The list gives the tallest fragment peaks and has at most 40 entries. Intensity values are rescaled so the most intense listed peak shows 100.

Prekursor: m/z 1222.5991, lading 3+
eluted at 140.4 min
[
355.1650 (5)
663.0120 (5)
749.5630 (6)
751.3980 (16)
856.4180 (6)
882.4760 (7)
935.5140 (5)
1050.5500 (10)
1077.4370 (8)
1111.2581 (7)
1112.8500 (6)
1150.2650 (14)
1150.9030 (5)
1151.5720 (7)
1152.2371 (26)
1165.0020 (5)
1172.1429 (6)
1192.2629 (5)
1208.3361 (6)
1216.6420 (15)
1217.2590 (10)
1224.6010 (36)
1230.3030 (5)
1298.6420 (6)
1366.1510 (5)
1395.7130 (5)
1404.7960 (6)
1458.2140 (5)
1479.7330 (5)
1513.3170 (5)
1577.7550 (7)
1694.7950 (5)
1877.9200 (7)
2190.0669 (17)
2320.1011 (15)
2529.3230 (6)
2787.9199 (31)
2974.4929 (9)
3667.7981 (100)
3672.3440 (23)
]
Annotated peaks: 751.3980 y6, 935.5140 y8 +AI, 1366.1510 b25++, 1458.2140 b27++ +AI
Rank 1: TIPEAEKSPLM[Oxidation]SEFQSQISSNPELAAIFESIQK (weak, 45%) or TIPEAEKSP[Oxidation]LMSEFQSQISSNPELAAIFESIQK (very weak, 5%) or TIPEAEKSPLMSEFQSQISSNP[Oxidation]ELAAIFESIQK (very weak, 5%)
The peaks do not settle the modification site.
Precursor neutral mass: 3664.775 Da

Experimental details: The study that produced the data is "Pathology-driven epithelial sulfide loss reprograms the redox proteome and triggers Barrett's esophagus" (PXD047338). Source organism: Homo sapiens. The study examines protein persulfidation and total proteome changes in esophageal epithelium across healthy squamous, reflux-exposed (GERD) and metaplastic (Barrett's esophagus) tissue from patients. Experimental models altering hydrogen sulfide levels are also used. Sample conditions: material: esophageal biopsy. Enzymatic digestion was performed using trypsin. Acquired on timsTOF Pro 2.